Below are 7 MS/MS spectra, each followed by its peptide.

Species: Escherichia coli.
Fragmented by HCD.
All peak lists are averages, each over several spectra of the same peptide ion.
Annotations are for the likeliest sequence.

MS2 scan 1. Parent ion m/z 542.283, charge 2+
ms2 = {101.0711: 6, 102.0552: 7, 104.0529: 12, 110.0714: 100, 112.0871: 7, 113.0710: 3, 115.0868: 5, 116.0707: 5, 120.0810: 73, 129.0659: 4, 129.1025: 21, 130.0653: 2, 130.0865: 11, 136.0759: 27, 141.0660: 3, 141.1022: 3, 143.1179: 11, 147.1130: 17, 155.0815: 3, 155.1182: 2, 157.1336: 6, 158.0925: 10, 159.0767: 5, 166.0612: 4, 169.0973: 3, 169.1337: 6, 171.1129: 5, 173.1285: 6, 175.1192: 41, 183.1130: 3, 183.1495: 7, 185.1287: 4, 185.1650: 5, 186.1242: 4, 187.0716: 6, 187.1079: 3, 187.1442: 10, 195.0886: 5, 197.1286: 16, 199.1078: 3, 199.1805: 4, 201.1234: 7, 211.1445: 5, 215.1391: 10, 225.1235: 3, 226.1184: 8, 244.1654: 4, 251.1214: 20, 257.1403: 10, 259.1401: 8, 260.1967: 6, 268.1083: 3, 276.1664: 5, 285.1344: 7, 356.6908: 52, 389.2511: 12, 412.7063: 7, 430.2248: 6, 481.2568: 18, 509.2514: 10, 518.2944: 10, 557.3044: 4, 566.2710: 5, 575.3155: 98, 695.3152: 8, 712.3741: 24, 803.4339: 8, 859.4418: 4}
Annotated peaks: y1 (175.1192), y2 (276.1664), y3 (389.2511), y4 (518.2944), y5 (575.3155), y6 (712.3741), y6++ (356.6908), y7 (859.4418), y7++ (430.2248), b2 (225.1235), b4 (509.2514), b5 (566.2710), b6 (695.3152), y1-NH3 (158.0925), y2-NH3 (259.1401), y5-H2O (557.3044), a2 (197.1286), a4 (481.2568), int(GE-CO) (159.0767), int(GE) (187.0716), int(LT-CO) (187.1442), int(HG) (195.0886), int(LT) (215.1391), int(FH-CO) (257.1403), int(FH) (285.1344), immonium E (102.0552), immonium H (110.0714), immonium R-NH3 (112.0871), immonium F (120.0810)
Rank 1: Q(pyro)LFHGELTR (very high, 99%)

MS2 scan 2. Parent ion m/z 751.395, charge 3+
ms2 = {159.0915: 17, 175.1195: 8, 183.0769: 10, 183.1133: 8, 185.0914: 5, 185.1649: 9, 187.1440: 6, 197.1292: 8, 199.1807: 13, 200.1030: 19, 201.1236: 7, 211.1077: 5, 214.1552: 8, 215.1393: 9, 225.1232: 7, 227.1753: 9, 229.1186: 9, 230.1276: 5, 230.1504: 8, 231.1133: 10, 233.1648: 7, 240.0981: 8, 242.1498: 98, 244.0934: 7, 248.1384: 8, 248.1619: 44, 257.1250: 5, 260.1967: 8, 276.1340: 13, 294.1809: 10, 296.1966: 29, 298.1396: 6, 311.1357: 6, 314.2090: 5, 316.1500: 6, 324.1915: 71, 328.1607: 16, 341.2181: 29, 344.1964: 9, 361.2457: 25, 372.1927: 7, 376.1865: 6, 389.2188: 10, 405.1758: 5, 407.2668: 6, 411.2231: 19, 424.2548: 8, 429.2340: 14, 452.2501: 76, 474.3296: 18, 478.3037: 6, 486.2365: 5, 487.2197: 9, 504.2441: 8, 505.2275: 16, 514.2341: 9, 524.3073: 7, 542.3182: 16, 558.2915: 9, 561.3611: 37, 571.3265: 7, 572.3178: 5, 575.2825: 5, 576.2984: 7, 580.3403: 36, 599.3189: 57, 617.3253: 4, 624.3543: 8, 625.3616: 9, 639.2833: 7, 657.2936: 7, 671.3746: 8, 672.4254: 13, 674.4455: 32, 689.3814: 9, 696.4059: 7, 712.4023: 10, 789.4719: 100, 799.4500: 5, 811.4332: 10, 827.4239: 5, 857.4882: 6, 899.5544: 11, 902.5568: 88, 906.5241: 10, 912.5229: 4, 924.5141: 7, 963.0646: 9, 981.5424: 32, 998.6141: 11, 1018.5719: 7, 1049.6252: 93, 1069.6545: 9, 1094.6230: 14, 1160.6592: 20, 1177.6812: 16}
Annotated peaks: y2 (294.1809), y3 (407.2668), y4 (478.3037), y5 (625.3616), y6 (696.4059), y7 (811.4332), y8 (924.5141), y9 (981.5424), y10 (1094.6230), b2 (257.1250), b3 (328.1607), b6 (657.2936), b2-NH3 (240.0981), b3-NH3 (311.1357), b6-H2O (639.2833), immonium W (159.0915)
Rank 1: QQANQSWTTLLGLDAFALFK (high, 90%)

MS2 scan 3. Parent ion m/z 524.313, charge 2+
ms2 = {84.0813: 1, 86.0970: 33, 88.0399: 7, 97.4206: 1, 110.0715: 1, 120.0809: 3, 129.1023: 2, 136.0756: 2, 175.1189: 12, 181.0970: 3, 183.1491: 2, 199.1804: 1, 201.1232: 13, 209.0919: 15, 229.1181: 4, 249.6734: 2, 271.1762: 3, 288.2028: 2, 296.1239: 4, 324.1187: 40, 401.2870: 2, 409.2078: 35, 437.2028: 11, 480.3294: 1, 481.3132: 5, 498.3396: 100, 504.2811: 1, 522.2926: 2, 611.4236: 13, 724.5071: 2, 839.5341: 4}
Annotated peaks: y1 (175.1189), y2 (288.2028), y3 (401.2870), y4 (498.3396), y4++ (249.6734), y5 (611.4236), y6 (724.5071), y7 (839.5341), b2 (209.0919), b3 (324.1187), b4 (437.2028), y2-NH3 (271.1762), y4-H2O (480.3294), y4-NH3 (481.3132), a2 (181.0970), a3 (296.1239), a4 (409.2078), int(DL-CO) (201.1232), int(DL) (229.1181), immonium L/I (86.0970), immonium D (88.0399)
Rank 1: Q(pyro)PDLIPLLR (very high, 99%)

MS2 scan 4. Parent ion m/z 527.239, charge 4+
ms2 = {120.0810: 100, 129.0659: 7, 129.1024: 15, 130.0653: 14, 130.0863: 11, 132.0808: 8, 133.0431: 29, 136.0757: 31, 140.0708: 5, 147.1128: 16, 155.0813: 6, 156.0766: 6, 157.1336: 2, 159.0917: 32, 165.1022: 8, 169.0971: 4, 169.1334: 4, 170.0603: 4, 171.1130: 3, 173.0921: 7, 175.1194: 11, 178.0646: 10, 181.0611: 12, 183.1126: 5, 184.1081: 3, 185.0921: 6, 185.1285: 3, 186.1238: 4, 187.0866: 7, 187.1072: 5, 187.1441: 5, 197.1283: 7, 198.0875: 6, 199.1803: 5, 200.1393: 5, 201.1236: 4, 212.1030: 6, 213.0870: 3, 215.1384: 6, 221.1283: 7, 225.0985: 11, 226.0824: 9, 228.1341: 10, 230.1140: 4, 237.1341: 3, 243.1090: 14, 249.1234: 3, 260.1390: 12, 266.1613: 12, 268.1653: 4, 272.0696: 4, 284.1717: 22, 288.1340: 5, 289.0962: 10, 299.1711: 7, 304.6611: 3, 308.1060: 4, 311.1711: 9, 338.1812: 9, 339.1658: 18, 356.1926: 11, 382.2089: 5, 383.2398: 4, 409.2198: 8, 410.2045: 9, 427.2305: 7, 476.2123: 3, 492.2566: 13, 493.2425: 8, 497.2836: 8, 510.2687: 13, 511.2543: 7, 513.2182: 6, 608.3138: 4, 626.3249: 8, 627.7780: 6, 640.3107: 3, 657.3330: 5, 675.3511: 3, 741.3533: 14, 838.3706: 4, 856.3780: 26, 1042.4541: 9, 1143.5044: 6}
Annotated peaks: y1 (147.1128), y2 (284.1717), y3 (383.2398), y4 (497.2836), y5 (626.3249), y6 (741.3533), y7 (856.3780), y8 (1042.4541), y9 (1143.5044), b2 (243.1090), b3 (356.1926), b4 (427.2305), b6 (675.3511), y1-H2O (129.1024), y1-NH3 (130.0863), y2-H2O (266.1613), y5-H2O (608.3138), y5-H2O++ (304.6611), y7-H2O (838.3706), y8-NH3++ (513.2182), y10-NH3++ (627.7780), b2-H2O (225.0985), b2-NH3 (226.0824), b3-H2O (338.1812), b3-NH3 (339.1658), b4-H2O (409.2198), b4-NH3 (410.2045), b5-H2O (510.2687), b5-NH3 (511.2543), b6-H2O (657.3330), int(AT-H2O) (155.0813), int(LA-CO) (157.1336), int(AT) (173.0921), int(LA) (185.1285), int(NL-CO) (200.1393), int(QT-H2O) (212.1030), int(TF-CO) (221.1283), int(NL) (228.1341), int(QT) (230.1140), int(VH) (237.1341), int(TF) (249.1234), int(TW-CO) (260.1390), int(TW) (288.1340), int(C(cam)Q) (289.0962), int(NLA) (299.1711), int(FC(cam)) (308.1060), immonium F (120.0810), immonium C(cam) (133.0431), immonium W (159.0917)
Rank 1: QNLATFC(cam)QTWDDENVHK (very high, 99%)

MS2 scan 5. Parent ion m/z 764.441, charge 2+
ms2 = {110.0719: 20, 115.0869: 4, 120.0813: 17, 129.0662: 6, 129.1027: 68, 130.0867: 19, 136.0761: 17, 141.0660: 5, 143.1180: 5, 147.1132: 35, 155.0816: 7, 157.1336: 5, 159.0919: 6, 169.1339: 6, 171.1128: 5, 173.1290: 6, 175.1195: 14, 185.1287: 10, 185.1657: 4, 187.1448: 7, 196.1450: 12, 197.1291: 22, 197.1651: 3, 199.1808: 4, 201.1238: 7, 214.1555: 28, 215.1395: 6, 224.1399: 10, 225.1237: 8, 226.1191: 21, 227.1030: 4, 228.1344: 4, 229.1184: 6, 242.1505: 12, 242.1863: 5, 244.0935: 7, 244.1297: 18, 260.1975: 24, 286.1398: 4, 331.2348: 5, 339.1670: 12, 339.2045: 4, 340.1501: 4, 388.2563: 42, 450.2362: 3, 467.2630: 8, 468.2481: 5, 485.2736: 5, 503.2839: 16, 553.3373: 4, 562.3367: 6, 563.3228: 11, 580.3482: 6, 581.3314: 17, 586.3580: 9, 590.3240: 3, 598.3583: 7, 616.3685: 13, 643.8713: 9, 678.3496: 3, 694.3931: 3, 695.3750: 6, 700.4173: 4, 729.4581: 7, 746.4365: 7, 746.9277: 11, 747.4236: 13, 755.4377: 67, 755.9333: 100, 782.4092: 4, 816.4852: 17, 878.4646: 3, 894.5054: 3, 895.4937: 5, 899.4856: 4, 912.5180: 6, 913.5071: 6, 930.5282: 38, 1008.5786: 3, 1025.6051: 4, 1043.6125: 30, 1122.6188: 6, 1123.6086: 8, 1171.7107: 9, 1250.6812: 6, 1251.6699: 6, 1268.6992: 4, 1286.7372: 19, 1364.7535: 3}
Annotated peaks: y1 (147.1132), y2 (260.1975), y3 (331.2348), y4 (388.2563), y5 (503.2839), y6 (616.3685), y7 (729.4581), y8 (816.4852), y9 (930.5282), y10 (1043.6125), y11 (1171.7107), y11++ (586.3580), y12 (1286.7372), y12++ (643.8713), y13++ (700.4173), b2 (242.1505), b4 (485.2736), b5 (598.3583), b8 (912.5180), b9 (1025.6051), b12 (1268.6992), y1-H2O (129.1027), y1-NH3 (130.0867), y2-H2O (242.1863), y9-NH3 (913.5071), b2-H2O (224.1399), b2-NH3 (225.1237), b3-H2O (339.1670), b3-NH3 (340.1501), b4-H2O (467.2630), b4-NH3 (468.2481), b5-H2O (580.3482), b5-NH3 (581.3314), b6-H2O (694.3931), b6-NH3 (695.3750), b7-NH3 (782.4092), b8-H2O (894.5054), b8-NH3 (895.4937), b9-NH3 (1008.5786), b10-H2O (1122.6188), b10-NH3 (1123.6086), b11-H2O++ (590.3240), b12-H2O (1250.6812), b12-NH3 (1251.6699), b13-NH3 (1364.7535), a2 (214.1555), prec-H2O++ (755.4377), prec-NH3++ (755.9333), int(GA) (129.0662), int(AL-CO) (157.1336), int(SL-CO) (173.1290), int(AL) (185.1287), int(SL) (201.1238), int(LN) (228.1344), int(LD) (229.1184), int(DGA) (244.0935), int(DK) (244.1297), int(LDG) (286.1398)
Rank 1: QLDKLNSLLDGALK (very high, 99%)

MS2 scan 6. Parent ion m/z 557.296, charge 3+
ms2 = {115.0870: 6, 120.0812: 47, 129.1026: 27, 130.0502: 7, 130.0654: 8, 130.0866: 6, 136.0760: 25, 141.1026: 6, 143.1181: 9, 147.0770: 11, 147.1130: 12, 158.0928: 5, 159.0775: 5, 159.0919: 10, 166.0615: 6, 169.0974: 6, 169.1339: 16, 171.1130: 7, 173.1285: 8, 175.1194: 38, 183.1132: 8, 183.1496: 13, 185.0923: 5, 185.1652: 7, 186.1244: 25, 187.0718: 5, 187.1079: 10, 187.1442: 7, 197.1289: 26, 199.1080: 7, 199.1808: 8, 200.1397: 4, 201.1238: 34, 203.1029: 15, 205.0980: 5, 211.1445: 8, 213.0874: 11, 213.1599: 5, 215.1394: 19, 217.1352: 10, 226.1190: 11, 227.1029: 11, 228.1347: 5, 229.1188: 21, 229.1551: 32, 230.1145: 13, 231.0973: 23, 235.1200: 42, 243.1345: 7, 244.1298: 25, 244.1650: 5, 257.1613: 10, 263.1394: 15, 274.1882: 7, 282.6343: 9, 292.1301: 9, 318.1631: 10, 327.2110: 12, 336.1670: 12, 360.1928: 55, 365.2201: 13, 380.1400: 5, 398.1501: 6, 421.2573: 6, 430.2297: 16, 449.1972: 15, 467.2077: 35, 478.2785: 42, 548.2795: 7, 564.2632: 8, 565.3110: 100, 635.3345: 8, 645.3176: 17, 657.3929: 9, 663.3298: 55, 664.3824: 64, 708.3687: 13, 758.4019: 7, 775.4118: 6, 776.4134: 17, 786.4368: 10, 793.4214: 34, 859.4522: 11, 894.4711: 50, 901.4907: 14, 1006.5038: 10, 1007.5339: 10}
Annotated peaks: y1 (175.1194), y2 (274.1882), y3 (421.2573), y4 (478.2785), y5 (565.3110), y6 (664.3824), y7 (793.4214), y8 (894.4711), b2 (235.1200), b3 (336.1670), b4 (467.2077), b5 (564.2632), b5++ (282.6343), b6 (663.3298), b7 (776.4134), b9 (1006.5038), y1-NH3 (158.0928), y2-NH3 (257.1613), y5-NH3 (548.2795), y7-H2O (775.4118), b4-H2O (449.1972), b6-H2O (645.3176), b7-H2O (758.4019), b8-H2O (859.4522), b8-H2O++ (430.2297), a6 (635.3345), int(VS-H2O) (169.0974), int(PV-CO) (169.1339), int(VI-CO) (185.1652), int(VS) (187.1079), int(IT-CO) (187.1442), int(PV) (197.1289), int(EV-CO) (201.1238), int(TE-CO) (203.1029), int(GF) (205.0980), int(TE-H2O) (213.0874), int(VI) (213.1599), int(IT) (215.1394), int(VSG-H2O) (226.1190), int(EV) (229.1188), int(TE) (231.0973), int(VSG) (244.1298), int(SGF) (292.1301), immonium F (120.0812)
Rank 1: PHTMPVITEVSGFVR (very high, 99%)

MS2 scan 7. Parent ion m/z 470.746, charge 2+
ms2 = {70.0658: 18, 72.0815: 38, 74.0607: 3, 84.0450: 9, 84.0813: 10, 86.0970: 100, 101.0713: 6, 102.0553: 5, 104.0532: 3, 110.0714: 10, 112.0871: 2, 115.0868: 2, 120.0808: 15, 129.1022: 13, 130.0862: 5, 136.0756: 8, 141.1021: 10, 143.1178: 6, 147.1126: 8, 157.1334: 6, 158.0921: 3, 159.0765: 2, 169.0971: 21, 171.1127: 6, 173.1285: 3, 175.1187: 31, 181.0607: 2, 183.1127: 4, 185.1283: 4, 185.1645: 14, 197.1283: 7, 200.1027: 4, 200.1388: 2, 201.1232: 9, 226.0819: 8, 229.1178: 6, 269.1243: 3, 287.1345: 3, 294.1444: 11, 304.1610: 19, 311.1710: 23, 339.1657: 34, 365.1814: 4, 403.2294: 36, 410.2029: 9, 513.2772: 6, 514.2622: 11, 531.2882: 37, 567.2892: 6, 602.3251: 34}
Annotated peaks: y1 (175.1187), y2 (304.1610), y3 (403.2294), y4 (531.2882), y5 (602.3251), b2 (226.0819), b3 (339.1657), b4 (410.2029), y1-NH3 (158.0921), y2-NH3 (287.1345), y4-H2O (513.2772), y4-NH3 (514.2622), a1 (84.0450), a3 (311.1710), int(LA-CO) (157.1334), int(LA) (185.1283), int(AQ) (200.1027), int(VE-CO) (201.1232), int(VE) (229.1178), immonium V (72.0815), immonium L/I (86.0970), immonium Q (101.0713), immonium E (102.0553), immonium R-NH3 (112.0871)
Rank 1: Q(pyro)NLAQVER (very high, 99%)